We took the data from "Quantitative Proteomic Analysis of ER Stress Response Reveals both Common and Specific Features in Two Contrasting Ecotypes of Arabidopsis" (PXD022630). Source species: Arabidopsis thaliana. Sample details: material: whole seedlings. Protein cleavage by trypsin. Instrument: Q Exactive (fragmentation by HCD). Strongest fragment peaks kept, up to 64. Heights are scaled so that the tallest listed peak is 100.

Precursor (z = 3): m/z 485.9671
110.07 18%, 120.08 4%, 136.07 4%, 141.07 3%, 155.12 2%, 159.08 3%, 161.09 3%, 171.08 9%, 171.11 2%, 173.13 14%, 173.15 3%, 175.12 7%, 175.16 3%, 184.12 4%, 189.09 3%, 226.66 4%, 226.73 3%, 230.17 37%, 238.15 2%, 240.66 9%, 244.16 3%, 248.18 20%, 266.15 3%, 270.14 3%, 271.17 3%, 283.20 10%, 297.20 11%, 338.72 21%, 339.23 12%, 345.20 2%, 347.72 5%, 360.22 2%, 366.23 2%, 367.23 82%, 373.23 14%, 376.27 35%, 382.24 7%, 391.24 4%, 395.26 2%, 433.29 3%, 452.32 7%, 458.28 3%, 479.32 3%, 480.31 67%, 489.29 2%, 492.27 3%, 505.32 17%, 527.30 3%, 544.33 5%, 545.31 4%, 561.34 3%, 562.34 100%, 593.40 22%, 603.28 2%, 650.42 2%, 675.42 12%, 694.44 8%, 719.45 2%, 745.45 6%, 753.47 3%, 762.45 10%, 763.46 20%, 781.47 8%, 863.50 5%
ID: [+229.1629]-HILTSIGEK[+229.1629] (0.99)
Mods: a TMT 6/10/11-plex tag on the N-terminus and a TMT 6/10/11-plex tag on K9
Cleavages seen: 8 of 8
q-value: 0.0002
Observed mass: 1454.879 Da
Identified fragments: imm(H) (110.07) | internal-TS-28 (161.09) | internal-TS-18 (171.08) | internal-IG (171.11) | b1(2+) (184.12) | internal-TS (189.09) | cleaved tag (230.17) | b2(2+) (240.66) | y2-18(2+) (244.16) | b3(2+) (297.20) | b4-18(2+) (338.72) | b4-18(2+)+i (339.23) | b4(2+) (347.72) | b1 (367.23) | y1 (376.27) | b5-18(2+) (382.24) | b5(2+) (391.24) | a2 (452.32) | b2 (480.31) | y2 (505.32) | y3-18 (544.33) | y3-17 (545.31) | y3 (562.34) | b3 (593.40) | y4 (675.42) | b4 (694.44) | a5 (753.47) | y5 (762.45) | b5-18 (763.46) | b5 (781.47) | y6 (863.50)